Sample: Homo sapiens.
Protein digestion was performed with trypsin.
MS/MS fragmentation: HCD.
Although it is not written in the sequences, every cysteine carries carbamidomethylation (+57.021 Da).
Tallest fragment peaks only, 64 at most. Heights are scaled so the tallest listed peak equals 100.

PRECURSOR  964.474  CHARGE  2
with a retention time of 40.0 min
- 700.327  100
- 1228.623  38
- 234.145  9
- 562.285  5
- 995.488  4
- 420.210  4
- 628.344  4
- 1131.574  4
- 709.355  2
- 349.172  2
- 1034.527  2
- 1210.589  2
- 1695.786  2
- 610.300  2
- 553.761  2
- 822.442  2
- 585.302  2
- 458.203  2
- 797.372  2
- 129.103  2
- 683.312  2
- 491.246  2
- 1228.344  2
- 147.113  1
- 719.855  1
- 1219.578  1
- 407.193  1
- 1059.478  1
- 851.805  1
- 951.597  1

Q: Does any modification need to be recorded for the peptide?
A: The answer is no.

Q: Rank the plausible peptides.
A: IERGEDPPPDIFAAADSK
Estimated confidence: 99%
Also possible: none

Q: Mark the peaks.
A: y1-H2O+ at 129.103, y1+ at 147.113, y2+ at 234.145, y3+ at 349.172, internal DPPP at 407.193, y4+ at 420.210, internal RGED at 458.203, y5+ at 491.246, b10++ at 553.761, y6+ at 562.285, b5+ at 585.302, b11++ at 610.300, b6+ at 700.327, y7+ at 709.355, b7+ at 797.372, y8+ at 822.442, y10+ at 1034.527, y11+ at 1131.574, y12+ at 1228.623